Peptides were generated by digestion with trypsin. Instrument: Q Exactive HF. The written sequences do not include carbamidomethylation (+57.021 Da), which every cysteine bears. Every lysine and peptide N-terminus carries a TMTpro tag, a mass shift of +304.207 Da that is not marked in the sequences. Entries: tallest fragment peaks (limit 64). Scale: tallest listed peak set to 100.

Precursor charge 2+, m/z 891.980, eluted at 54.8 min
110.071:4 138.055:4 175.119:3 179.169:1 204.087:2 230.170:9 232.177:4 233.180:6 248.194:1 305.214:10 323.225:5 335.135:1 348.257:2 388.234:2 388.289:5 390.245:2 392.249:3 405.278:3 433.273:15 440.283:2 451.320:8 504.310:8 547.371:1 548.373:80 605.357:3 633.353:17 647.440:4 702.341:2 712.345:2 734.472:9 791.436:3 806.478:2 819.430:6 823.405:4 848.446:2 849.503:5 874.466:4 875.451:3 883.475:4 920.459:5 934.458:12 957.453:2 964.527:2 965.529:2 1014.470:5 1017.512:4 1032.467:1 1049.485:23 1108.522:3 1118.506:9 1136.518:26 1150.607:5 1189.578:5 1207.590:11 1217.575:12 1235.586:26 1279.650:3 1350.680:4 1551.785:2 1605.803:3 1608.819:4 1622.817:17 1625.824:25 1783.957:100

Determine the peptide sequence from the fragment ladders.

The precursor appears at m/z 891.980 with charge 2+; its neutral mass is 1781.945 Da.

From the C-terminus, the y series, with water plus one proton (19.018) as its origin:
y1 451.320: +432.302 = K(+304.21)
y2 548.373: +97.053 = P
y3 647.440: +99.067 = V
y4 734.472: +87.032 = S
y5 849.503: +115.031 = D
y6 964.527: +115.024 = D
y7 1150.607: +186.080 = W
y8 1279.650: +129.043 = E
y9 1350.680: +71.030 = A
What remains between the final y ion and the whole peptide (MH+)? 432.27 = Q with the terminal +304.21

b ladder from the N-terminus, baseline proton = 1.007:
b1 433.273: +432.266 = Q with the terminal +304.21
b2 504.310: +71.037 = A
b3 633.353: +129.043 = E
b4 819.430: +186.077 = W
b5 934.458: +115.028 = D
b6 1049.485: +115.027 = D
b7 1136.518: +87.033 = S
b8 1235.586: +99.068 = V
From the last b ion to the whole peptide (MH+ - H2O): 529.36 = a gap that could be K(+304.21) + P

The matched sequence, QAEWDDSVPK, has a theoretical mass of 1781.945 Da.

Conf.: 0.99
Annotated peaks:
451.320: y1
548.373: y2
647.440: y3
734.472: y4
849.503: y5
964.527: y6
1150.607: y7
1279.650: y8
1350.680: y9
433.273: b1
504.310: b2
633.353: b3
819.430: b4
934.458: b5
1049.485: b6
1136.518: b7
1235.586: b8
1032.467: b6-NH3
1118.506: b7-H2O
1217.575: b8-H2O
405.278: a1
605.357: a3
791.436: a4
1108.522: a7
1207.590: a8
305.214: cleaved tag
965.529: y6 isotope